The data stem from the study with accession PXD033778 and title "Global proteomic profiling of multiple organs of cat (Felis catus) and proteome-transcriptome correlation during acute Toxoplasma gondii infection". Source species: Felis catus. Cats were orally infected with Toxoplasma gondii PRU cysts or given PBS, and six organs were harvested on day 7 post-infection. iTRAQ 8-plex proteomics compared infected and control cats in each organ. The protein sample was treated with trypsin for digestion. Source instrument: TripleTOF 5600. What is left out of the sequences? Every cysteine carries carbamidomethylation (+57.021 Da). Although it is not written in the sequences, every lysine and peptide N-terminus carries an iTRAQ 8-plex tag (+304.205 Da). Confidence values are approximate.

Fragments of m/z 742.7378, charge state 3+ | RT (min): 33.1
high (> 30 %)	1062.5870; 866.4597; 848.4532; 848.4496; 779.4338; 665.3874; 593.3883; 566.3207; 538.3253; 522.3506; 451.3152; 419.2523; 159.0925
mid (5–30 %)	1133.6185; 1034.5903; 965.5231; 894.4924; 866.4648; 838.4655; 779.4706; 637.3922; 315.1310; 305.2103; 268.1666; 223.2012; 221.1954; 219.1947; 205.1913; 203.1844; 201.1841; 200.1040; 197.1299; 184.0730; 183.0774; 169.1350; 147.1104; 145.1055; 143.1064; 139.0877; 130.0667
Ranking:
  NFVNSPVAQADWAAK: 99%
PTMs: only the fixed ones
Calculated monoisotopic mass: 2225.2054 Da
Precursor error: -6.2 ppm
Bonds covered: 13 of 14
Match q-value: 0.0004
From protein: Myosin heavy chain 11 (MYH11, A0ABI7XLU1)
Protein positions: 19-33
Species: Felis catus
Measured neutral mass: 2225.192 Da
Residues whose order the peaks leave open: P6-V7
Annotated peaks: y1 (451.3152); y2 (522.3506); y3 (593.3883); y4 (779.4706); y5 (894.4924); y6 (965.5231); b1 (419.2523); b2 (566.3207); b3 (665.3874); b4 (779.4338); b5 (866.4648); b7 (1062.5870); b8 (1133.6185); b5-H2O (848.4532); a2 (538.3253); a3 (637.3922); a5 (838.4655); a7 (1034.5903); imm. W (159.0925); intact tag (305.2103)